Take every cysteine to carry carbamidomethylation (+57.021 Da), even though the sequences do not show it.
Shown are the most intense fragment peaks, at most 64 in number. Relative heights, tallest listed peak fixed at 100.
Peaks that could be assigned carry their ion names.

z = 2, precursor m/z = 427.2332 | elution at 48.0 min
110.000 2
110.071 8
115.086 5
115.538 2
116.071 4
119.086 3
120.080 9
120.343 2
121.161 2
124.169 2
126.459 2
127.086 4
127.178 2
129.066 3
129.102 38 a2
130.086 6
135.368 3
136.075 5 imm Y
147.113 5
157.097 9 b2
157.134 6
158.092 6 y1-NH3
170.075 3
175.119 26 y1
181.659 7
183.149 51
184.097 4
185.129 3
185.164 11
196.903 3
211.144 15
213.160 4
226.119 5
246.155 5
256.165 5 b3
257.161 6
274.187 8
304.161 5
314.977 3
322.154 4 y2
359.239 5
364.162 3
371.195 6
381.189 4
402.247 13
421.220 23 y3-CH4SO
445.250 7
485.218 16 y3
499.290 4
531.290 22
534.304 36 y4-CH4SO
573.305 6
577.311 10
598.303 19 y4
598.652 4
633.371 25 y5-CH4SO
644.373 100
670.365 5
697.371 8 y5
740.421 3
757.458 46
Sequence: GVVLYM[+15.9949]R
Reliability: 0.99
Modified residues: oxidation on M6
Molecular formula: C38H64N10O10S
Error: -1.1 ppm
Bond coverage: 5 of 6
Protein: Riboflavin biosynthesis protein RibBA (ribBA, P9WHF1)
Position in protein: 294-300
Taxon: Mycobacterium tuberculosis
Residues the ladder does not order: G1-V2
Probably mixed in: PIIEQVR, 2+, precursor 427.76. Ions: b2 (211.144), y2 (274.187), y3 (402.247), y4 (531.290), y5 (644.373), y6 (757.458)

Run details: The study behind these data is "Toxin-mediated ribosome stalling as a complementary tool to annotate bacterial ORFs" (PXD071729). organism=Mycobacterium tuberculosis H37Rv. Enzymatic digestion was performed using trypsin. Instrument: Orbitrap Eclipse.